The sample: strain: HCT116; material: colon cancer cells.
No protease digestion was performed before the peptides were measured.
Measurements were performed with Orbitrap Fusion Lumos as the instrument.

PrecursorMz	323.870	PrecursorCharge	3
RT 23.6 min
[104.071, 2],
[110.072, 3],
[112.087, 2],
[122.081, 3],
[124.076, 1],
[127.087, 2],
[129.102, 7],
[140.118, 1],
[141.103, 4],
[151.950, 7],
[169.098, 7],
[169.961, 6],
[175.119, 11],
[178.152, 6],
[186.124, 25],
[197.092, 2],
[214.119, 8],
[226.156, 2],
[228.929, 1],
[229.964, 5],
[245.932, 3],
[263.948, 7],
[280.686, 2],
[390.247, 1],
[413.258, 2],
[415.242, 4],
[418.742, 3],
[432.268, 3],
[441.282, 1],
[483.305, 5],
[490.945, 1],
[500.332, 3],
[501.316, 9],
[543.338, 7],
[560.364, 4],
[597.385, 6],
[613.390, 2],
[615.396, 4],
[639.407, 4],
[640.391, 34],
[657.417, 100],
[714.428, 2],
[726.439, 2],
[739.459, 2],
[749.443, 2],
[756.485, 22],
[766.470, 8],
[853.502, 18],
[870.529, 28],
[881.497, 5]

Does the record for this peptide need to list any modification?
None.

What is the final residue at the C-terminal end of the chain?
The residue is arginine (R).

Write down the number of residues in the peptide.
Number of residues: 8.

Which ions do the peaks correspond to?
- 112.09: Imm-R-NH3
- 175.12: y1
- 186.12: a2
- 197.09: b2-NH3
- 214.12: b2
- 226.16: internal-PK
- 280.69: y4 2+
- 415.24: y3-NH3
- 432.27: y3
- 483.31: internal-PKTR
- 543.34: y4-NH3
- 560.36: y4
- 639.41: y5-H2O
- 640.39: y5-NH3
- 657.42: y5
- 739.46: y6-NH3
- 756.49: y6
- 853.50: y7-NH3
- 870.53: y7

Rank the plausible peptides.
1) VNVPKTRR | confident